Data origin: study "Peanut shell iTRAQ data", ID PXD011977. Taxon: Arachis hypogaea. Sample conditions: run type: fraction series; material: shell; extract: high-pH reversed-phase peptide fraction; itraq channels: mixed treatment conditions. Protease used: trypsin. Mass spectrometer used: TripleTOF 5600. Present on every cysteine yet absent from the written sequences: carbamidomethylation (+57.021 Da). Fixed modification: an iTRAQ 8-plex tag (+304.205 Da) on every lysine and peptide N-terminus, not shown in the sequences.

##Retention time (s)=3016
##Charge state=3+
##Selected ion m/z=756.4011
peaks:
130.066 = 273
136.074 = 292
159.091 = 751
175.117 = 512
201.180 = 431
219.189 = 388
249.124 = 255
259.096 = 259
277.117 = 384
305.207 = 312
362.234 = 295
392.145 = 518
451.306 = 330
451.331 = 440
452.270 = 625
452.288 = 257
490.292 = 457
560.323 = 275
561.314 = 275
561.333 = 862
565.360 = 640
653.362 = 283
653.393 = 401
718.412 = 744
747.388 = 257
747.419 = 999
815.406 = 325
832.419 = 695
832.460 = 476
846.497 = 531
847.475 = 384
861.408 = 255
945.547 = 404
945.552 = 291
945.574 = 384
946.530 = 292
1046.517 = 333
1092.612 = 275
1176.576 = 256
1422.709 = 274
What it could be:
1) GQAWVVFEDVNSASNALR: 99%
Calculated mass: 2266.1649 Da; Bond coverage: 10 of 17; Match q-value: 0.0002; Source protein: RRM domain-containing protein (Ahy_B06g080555, A0A444YIA4); Location: 57-74; Species: Arachis hypogaea; Precursor neutral mass: 2266.181 Da; Residues whose order the peaks leave open: D9-V10, N11-A13, S14-L17
Fragment assignments: 159.091 [immonium W]; 175.117 [y1]; 362.234 [b1]; 392.145 [internal-FED]; 490.292 [b2]; 560.323 [y5]; 561.333 [b3]; 747.419 [b4]; 815.406 [y8-17]; 832.419 [y8]; 945.547 [b6]; 1046.517 [y10]; 1092.612 [b7]